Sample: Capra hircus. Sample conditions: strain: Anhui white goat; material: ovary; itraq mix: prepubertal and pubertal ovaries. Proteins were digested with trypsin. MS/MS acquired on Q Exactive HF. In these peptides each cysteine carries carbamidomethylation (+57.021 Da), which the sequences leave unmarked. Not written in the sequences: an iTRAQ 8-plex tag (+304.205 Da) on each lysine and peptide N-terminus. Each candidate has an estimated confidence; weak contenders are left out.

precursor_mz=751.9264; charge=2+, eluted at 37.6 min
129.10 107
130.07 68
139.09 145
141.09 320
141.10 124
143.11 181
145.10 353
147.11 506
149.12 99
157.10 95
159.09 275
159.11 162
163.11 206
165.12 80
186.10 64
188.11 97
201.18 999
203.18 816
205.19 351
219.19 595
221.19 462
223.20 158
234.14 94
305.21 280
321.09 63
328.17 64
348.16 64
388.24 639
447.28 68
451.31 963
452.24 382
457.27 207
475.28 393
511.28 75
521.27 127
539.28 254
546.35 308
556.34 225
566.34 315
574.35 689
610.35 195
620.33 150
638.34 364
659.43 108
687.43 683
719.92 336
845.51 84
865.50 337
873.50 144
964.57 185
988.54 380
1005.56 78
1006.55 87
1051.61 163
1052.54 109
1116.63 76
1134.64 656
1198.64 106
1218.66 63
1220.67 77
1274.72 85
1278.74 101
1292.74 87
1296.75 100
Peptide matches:
1) M(+15.99)SVIWDK (confidence 0.98)
Modified residues: oxidation on M1
Calculated mass: 1501.8424 Da
Precursor error: -2.8 ppm
Bond coverage: 5 of 6
Neutral mass: 1501.838 Da
Residues whose order the peaks leave open: I4-W5
What each peak is: 159.09 (immonium W) | 305.21 (cleaved tag) | 451.31 (y(1)) | 452.24 (b(1)) | 475.28 (b(2)-64) | 511.28 (a(2)) | 521.27 (b(2)-18) | 539.28 (b(2)) | 566.34 (y(2)) | 574.35 (b(3)-64) | 610.35 (a(3)) | 620.33 (b(3)-18) | 638.34 (b(3)) | 687.43 (b(4)-64) | 719.92 (precursor-64^2) | 865.50 (y(4)) | 873.50 (b(5)-64) | 964.57 (y(5)) | 988.54 (b(6)-64) | 1051.61 (y(6))